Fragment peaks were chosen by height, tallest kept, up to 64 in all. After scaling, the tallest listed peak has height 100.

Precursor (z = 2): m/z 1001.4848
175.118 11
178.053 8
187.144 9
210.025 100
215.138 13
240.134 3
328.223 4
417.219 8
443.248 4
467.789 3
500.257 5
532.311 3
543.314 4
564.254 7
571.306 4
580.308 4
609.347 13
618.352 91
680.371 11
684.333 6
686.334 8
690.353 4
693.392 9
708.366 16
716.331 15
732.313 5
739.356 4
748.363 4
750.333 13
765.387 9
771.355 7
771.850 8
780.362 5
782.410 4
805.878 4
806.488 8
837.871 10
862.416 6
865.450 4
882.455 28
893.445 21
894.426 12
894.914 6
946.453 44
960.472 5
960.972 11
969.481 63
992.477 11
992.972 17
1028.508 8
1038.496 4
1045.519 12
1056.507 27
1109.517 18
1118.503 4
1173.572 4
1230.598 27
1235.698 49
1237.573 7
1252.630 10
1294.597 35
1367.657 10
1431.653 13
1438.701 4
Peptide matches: {"TLLDQHGQYPVWM[Oxidation]NQR": 0.99}
Mods: oxidation on M13 | Monoisotopic mass: 2000.9527 Da | Matched intensity: 61% | Bonds covered: 12 of 15 | Protein: Protein LLP homolog (Llph, Q9D945) | Neutral mass: 2000.955 Da
Ion assignments:
175.118 y1
417.219 y3
564.254 y4
750.333 y5
946.453 y7
1109.517 y8
1237.573 y9
1294.597 y10
1431.653 y11
716.331 y11^2
780.362 y12^2
837.871 y13^2
215.138 b2
328.223 b3
443.248 b4
571.306 b5
708.366 b6
765.387 b7
893.445 b8
1056.507 b9
1252.630 b11
1438.701 b12
500.257 y4-CH4SO
686.334 y5-CH4SO
882.455 y7-CH4SO
1045.519 y8-CH4SO
1173.572 y9-CH4SO
1230.598 y10-CH4SO
1367.657 y11-CH4SO
684.333 y11-CH4SO^2
771.850 y12-NH3^2
805.878 y13-CH4SO^2
690.353 b6-H2O
748.363 b7-NH3
1038.496 b9-H2O
187.144 a2
543.314 a5
680.371 a6
865.450 a8
1028.508 a9
969.481 parent-CH4SO^2
992.477 parent-H2O^2
992.972 parent-NH3^2

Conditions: The analysed material came from Mus musculus. Conditions of this sample: strain: E14TG2a embryonic stem cells; material: nuclear extract; genotype: 3xHA-E2F6 expressing; treatment: anti-HA immunoprecipitation. Mass spectrometer used: Q Exactive Plus.